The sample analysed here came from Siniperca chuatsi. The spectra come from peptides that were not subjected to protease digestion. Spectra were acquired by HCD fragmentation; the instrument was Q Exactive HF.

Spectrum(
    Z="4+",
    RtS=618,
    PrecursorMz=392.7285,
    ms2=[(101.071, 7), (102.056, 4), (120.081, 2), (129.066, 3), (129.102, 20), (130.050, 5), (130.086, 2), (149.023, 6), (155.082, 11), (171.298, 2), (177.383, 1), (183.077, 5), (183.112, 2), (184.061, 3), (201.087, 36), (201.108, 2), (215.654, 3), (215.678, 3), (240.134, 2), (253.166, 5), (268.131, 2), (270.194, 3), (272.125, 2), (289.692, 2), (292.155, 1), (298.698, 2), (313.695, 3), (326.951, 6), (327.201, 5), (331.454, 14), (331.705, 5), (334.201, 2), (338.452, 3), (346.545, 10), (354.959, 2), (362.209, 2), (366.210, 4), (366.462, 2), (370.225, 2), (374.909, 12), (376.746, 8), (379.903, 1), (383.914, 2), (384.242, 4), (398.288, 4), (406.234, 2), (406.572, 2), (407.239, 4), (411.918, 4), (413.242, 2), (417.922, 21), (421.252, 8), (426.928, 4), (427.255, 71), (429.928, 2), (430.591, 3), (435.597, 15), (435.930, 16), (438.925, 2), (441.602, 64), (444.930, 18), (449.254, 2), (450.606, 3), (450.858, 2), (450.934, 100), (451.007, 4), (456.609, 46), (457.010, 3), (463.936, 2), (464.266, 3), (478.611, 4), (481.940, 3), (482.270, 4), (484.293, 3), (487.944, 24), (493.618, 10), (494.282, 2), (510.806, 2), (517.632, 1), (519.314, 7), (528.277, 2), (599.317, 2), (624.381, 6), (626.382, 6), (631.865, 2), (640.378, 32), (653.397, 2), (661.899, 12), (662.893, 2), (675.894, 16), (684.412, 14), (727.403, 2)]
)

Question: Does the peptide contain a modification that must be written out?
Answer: No modification to report.

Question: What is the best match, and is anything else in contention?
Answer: LRKPEKERIEAQA [confident]

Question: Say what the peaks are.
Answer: {"270.194": "b2", "398.288": "b3", "624.381": "b5", "376.746": "b6²⁺", "519.314": "b8²⁺", "346.545": "b8³⁺", "384.242": "b9³⁺", "640.378": "b10²⁺", "427.255": "b10³⁺", "675.894": "b11²⁺", "450.934": "b11³⁺", "493.618": "b12³⁺", "201.087": "y2-NH3", "272.125": "y3-NH3", "528.277": "y9-H2O²⁺", "253.166": "b2-NH3", "510.806": "b8-NH3²⁺", "631.865": "b10-NH3²⁺", "101.071": "imm(Q)", "102.056": "imm(E)"}

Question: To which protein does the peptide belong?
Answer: Fast skeletal muscle myosin heavy chain isoform 2 (G0YU49), residues 17 to 29; it is shared, with other genes numbering 3.

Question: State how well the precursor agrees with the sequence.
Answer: The deviation from the calculated m/z of 392.7283 is +0.4 ppm.

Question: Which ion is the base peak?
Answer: The signal at m/z 450.934 is annotated b11³⁺: the first 11 residues (LRKPEKERIEA), charge 3+.